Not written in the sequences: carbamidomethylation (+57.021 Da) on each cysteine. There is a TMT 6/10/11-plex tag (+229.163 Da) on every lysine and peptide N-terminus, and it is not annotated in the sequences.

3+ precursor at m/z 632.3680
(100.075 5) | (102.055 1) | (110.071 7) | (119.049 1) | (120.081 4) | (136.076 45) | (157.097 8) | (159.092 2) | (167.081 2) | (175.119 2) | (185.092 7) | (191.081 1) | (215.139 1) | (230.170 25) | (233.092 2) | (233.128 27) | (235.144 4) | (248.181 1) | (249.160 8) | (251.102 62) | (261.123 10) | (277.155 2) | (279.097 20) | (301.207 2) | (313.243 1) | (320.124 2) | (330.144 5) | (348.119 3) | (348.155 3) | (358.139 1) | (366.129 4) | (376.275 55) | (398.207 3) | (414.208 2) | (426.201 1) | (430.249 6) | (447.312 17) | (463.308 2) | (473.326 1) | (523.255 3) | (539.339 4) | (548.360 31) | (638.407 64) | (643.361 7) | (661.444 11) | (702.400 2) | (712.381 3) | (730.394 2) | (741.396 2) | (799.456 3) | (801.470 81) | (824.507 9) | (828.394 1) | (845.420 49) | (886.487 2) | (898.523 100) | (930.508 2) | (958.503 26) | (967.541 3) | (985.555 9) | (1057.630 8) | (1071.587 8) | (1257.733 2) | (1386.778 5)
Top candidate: AEVNSDLIYITAK (99%)
Mods: only the fixed ones
Theoretical neutral mass: 1894.0817 Da
Error: +0.2 ppm
Share of listed intensity explained: 38%
Protein: Coagulation factor XIII A chain (F13A1, P00488)
Position in protein: 434-446
Order not fixed by the main ion series: V3-N4
Marked peaks: [(102.055, "imm. E"), (136.076, "imm. Y"), (230.170, "whole tag"), (301.207, "b1"), (376.275, "y1"), (430.249, "b2"), (447.312, "y2"), (548.360, "y3"), (643.361, "b4"), (661.444, "y4"), (702.400, "a5"), (712.381, "b5-H2O"), (730.394, "b5"), (824.507, "y5"), (828.394, "b6-NH3"), (845.420, "b6"), (930.508, "a7"), (958.503, "b7"), (1071.587, "b8")]

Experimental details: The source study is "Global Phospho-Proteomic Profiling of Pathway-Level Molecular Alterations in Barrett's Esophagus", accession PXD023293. The material is from Homo sapiens. Recorded for this sample: material: esophageal biopsy; multiplexed: Barrett's esophagus, paired adjacent normal and non-Barrett's control biopsies. The digest was prepared with trypsin. What were the spectra measured on? Q Exactive HF-X. Multiply charged fragments may be listed at their singly charged m/z, since the data were charge-deconvoluted.